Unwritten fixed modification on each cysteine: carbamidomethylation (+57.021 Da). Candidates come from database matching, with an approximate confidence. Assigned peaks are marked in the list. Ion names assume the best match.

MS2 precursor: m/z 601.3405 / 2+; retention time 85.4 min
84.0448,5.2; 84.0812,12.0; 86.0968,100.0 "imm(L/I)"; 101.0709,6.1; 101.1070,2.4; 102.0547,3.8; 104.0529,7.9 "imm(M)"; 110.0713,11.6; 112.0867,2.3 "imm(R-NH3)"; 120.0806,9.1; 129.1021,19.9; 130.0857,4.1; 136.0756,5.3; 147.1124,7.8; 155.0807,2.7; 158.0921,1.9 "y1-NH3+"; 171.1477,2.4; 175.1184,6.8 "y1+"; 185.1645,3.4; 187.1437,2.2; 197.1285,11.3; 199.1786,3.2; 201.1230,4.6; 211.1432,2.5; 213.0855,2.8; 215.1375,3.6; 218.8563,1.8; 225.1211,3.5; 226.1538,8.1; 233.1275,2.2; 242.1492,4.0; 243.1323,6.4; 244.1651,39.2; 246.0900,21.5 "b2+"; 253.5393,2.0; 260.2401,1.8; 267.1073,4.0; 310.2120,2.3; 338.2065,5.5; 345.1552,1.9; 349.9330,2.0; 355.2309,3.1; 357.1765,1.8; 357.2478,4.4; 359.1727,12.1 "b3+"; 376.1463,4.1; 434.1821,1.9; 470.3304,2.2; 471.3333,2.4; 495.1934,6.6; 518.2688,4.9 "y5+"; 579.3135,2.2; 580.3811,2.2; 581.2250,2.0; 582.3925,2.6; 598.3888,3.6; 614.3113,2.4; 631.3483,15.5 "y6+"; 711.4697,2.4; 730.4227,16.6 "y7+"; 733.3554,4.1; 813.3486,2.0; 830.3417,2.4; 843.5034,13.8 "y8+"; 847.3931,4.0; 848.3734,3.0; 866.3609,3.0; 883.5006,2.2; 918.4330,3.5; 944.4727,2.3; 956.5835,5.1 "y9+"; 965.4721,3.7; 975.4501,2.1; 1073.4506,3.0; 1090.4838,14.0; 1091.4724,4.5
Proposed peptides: {"MNILVINGTAR": 0.99}
PTMs: none
Calculated monoisotopic mass: 1200.6649 Da
Share of listed intensity explained: 40%
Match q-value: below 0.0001
Taxon: Bacillus atrophaeus
Measured neutral mass: 1200.666 Da

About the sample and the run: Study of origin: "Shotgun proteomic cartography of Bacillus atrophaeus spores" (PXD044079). The sample originates from Bacillus atrophaeus ATCC 9372. Experimental condition: strain: ATCC 9372; material: spores; extract: SDS-PAGE single band, trypsin digest. Proteolysis was carried out with trypsin. Data were collected on Q Exactive HF.